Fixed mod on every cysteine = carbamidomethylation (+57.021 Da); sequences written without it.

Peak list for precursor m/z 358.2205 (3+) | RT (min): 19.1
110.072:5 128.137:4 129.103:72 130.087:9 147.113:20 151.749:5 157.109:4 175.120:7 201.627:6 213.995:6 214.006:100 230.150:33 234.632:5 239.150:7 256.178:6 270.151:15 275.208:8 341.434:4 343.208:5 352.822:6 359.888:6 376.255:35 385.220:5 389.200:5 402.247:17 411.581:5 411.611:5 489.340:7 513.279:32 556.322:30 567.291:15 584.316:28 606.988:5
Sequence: VREQAITKK (99%)
Elemental formula: C46H85N15O14; Share of listed intensity explained: 59%; Bonds covered: 7 of 8; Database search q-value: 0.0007; Protein: Utrophin (UTRN, P46939); Protein positions: 658-666; Protein's organism: Homo sapiens; Neutral mass: 1071.640 Da; Residues whose order the peaks leave open: V1-R2
Ions assigned: 147.11 y1; 275.21 y2; 376.26 y3; 489.34 y4; 230.15 y6+++; 256.18 b2; 385.22 b3; 513.28 b4; 584.32 b5; 129.10 y1-H2O; 130.09 y1-NH3; 239.15 b2-NH3; 567.29 b5-NH3; 556.32 a5

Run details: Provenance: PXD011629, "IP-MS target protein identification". The peptides result from digestion with trypsin. Dissociation method: HCD.